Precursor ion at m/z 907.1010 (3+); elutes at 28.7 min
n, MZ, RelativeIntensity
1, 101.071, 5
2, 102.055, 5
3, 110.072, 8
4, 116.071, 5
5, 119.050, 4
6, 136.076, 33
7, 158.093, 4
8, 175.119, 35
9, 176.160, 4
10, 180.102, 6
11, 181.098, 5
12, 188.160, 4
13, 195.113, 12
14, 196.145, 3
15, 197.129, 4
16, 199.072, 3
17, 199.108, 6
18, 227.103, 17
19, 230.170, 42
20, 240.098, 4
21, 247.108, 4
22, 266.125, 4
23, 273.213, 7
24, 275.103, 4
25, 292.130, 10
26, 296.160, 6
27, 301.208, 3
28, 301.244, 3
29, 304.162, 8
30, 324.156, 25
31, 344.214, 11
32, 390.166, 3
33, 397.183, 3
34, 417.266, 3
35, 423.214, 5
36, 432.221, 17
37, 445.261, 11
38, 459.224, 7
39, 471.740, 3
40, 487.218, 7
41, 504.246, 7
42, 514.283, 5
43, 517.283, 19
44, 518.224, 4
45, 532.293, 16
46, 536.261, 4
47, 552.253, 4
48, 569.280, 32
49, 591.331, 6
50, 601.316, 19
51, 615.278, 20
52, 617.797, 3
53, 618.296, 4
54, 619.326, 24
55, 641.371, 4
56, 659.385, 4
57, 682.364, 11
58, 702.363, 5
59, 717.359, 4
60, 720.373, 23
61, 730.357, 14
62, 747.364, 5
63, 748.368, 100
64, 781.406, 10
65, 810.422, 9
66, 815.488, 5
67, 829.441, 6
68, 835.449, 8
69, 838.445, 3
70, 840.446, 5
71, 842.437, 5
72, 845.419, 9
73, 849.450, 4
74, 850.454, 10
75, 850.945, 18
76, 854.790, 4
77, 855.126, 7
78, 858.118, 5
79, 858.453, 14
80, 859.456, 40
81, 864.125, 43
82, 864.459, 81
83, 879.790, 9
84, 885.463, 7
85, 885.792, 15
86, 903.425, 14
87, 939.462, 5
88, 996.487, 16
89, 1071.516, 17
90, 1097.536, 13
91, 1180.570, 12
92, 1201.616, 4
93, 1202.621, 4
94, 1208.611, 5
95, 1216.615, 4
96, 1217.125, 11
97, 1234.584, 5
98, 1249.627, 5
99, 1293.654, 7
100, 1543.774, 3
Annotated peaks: 101.07 = immonium Q, 102.06 = immonium E, 110.07 = immonium H, 136.08 = immonium Y, 158.09 = y1-NH3, 175.12 = y1, 230.17 = tag ion, 304.16 = y2, 324.16 = int. EPP, 344.21 = b1, 390.17 = int. PEY, 417.27 = a2, 432.22 = y3, 445.26 = b2, 487.22 = int. PPEY, 514.28 = b3-H2O, 518.22 = int. PEYQ, 532.29 = b3, 552.25 = y4-NH3, 569.28 = y4, 591.33 = a4, 601.32 = b4-H2O, 615.28 = int. PPEYQ, 619.33 = b4, 682.36 = y5, 720.37 = a5, 730.36 = b5-H2O, 748.37 = b5, 810.42 = y6, 845.42 = b6, 939.46 = y7, 996.49 = y8, 1071.52 = b8, 1097.54 = y9, 1180.57 = y10-CH4SO, 1234.58 = b9, 1293.65 = y11-CH4SO
Suggested sequence: (tmt)-NTSSEPPEYQLM(ox)TGEQIHQER
Chance of being right: 99%
Modifications: a TMT 6/10/11-plex tag on the N-terminus and oxidation on M12
Calculated monoisotopic mass: 2718.2758 Da
Mass error: +2.0 ppm
Explained intensity: 52%
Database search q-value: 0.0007
Protein match: Translation initiation factor IF-3, mitochondrial (Mtif3, Q9CZD5)
Location: 117-137
Species: Mus musculus

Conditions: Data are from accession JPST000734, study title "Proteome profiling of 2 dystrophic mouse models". Sample species: Mus musculus. Digestion protease: trypsin. Instrument = Q Exactive; fragmentation = HCD.